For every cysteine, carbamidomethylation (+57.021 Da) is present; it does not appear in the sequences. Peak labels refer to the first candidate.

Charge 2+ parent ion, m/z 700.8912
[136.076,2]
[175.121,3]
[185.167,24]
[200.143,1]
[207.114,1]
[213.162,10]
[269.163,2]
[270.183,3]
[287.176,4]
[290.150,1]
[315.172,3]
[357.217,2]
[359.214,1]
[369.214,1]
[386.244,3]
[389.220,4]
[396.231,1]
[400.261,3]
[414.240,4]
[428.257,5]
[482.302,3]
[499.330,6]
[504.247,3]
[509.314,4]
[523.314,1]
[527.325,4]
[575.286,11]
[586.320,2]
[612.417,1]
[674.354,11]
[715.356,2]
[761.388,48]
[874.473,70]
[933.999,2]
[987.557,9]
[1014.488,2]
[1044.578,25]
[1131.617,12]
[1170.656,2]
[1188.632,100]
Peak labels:
* 175.12 = y1 +R
* 290.15 = y2 +D
* 389.22 = y3 +V
* 504.25 = y4 +D
* 575.29 = y5 +A
* 674.35 = y6 +V
* 761.39 = y7 +S
* 874.47 = y8 +L
* 987.56 = y9 +I
* 1044.58 = y10 +G
* 1131.62 = y11 +S
* 1188.63 = y12 +G
* 213.16 = b2 +LV
* 270.18 = b3 +G
* 357.22 = b4 +S
* 414.24 = b5 +G
* 527.33 = b6 +I
* 396.23 = b5-H2O
* 509.31 = b6-H2O
* 185.17 = a2
* 386.24 = a5
* 499.33 = a6
* 315.17 = int(GSGI)
First choice: LVGSGILSVADVDR
Match confidence: 99%
Close rivals: none in contention
Mods: none | Molecular formula: C60H105N17O21 | Monoisotopic mass: 1399.7671 Da | Protein: Beta hydroxy acid dehydrogenase 2 (Had2, Q5U1B0) | Position in protein: 206-219 | Protein's organism: Drosophila melanogaster | Residues whose order the peaks leave open: L1-V2

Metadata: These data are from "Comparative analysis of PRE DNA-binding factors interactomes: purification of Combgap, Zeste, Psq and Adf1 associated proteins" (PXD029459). The sample is from Drosophila melanogaster. Affinity purification coupled to mass spectrometry was used to identify proteins associated with four Polycomb Response Element DNA-binding factors (Combgap, Psq, Zeste and Adf1) in Drosophila. Nuclear extracts from S2 cells were immunoprecipitated with polyclonal antibodies against each factor or with non-immune rabbit IgG as a control, each in triplicate. S2 nuclear extract immunoprecipitated with antibody-coupled protein A Sepharose, SDS elution, TCA precipitation, SDC reduction/alkylation, trypsin digestion, SDB-RPS StageTip cleanup; nanoLC C18 reverse phase, Orbitrap Fusion Lumos, DDA with HCD. The protease used was trypsin. Tandem mass spectra were obtained on Orbitrap Fusion Lumos.